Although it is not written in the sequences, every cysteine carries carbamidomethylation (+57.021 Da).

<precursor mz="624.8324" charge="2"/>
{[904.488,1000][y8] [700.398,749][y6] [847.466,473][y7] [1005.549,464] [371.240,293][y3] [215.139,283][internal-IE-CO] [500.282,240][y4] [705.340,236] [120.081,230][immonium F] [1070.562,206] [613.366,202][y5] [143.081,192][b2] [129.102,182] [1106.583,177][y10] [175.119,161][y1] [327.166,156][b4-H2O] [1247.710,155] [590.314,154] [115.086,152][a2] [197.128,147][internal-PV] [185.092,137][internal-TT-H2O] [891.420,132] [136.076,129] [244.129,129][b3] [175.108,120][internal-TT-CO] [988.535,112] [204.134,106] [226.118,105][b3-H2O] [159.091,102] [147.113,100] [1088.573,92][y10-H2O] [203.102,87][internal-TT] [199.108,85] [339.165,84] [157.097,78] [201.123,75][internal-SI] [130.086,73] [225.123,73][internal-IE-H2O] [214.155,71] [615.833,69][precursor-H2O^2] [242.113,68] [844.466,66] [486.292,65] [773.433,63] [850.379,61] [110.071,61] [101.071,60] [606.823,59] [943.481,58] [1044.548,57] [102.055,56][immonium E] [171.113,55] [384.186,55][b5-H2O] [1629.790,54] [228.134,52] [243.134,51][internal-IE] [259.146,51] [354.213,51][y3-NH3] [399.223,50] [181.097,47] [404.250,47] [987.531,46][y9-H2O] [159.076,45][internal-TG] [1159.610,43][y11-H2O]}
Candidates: {"AATTGFSIEPVR": "almost certain"}
PTMs: none; Formula: C55H89N15O18; Share of listed intensity explained: 62%; Precursor neutral mass: 1247.650 Da; Stretches of unproven order: P10-V11

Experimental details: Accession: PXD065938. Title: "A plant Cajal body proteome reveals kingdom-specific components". Sample species: Nicotiana benthamiana. Experimental condition: material: leaf nuclear fractions and isolated Cajal bodies; extract: fluorescence-activated sorted nuclei and particles, crosslink reversed; method: label-free, Orbitrap Exploris 480, top20 HCD; pooled peak list. Proteins were cut into peptides with trypsin. Peaks come from MaxQuant's processed lists, in which most multiply charged fragments are given as 1+.